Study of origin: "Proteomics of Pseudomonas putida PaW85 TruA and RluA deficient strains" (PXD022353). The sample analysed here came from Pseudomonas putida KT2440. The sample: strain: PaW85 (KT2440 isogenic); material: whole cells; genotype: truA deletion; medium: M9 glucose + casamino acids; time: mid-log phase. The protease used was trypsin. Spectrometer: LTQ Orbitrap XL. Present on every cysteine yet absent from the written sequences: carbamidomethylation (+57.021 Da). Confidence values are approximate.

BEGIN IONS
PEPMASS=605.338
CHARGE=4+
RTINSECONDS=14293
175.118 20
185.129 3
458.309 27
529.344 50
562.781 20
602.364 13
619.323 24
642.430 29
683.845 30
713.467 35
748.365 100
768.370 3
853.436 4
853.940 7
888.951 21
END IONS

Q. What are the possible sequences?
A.
1. QRRPDDWGLIEEPLALAAVLR	secure, 99%

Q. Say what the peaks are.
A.
- 748.365: b12++
- 529.344: y5
- 713.467: y7
- 683.845: b11++
- 642.430: y6
- 458.309: y4
- 619.323: b10++
- 888.951: b15++
- 562.781: b9++
- 175.118: y1
- 853.940: b14++ isotope
- 853.436: b14++
- 768.370: b6
- 185.129: int(LA)

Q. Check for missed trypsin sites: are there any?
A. 1: after R2.

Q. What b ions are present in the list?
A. b6, b9, b10, b11, b12, b14 and b15.

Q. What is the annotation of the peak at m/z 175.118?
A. m/z 175.118 is labelled y1, which refers to the last residue (R), charge 1+.